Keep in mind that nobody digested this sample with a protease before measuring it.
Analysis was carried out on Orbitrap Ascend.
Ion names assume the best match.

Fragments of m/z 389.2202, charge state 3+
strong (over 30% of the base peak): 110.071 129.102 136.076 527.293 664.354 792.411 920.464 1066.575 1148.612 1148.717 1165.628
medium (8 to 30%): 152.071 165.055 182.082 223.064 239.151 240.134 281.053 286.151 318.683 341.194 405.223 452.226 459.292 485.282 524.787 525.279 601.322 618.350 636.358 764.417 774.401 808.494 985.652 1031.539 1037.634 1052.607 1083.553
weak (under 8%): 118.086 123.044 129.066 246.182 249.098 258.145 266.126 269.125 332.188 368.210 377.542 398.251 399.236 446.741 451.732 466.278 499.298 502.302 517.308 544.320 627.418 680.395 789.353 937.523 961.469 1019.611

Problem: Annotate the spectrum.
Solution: H immonium (110.07), y1 (118.09), y2 (246.18), b2-17 (269.13), b2 (286.15), int. RIQ (398.25), b3 (399.24), b7-18^2 (451.73), b7-17^2 (452.23), a4 (499.30), y4 (502.30), b8^2 (524.79), b4 (527.29), a5 (636.36), b5 (664.35), a6 (764.42), b6-18 (774.40), b6 (792.41), b7 (920.46), b8-17 (1031.54)

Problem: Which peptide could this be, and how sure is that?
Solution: ERIQHQQKV, almost certain

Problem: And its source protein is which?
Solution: Shootin-1 (SHTN1, A0MZ66), residues 279 to 287.

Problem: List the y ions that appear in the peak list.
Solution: y1, y2 and y4.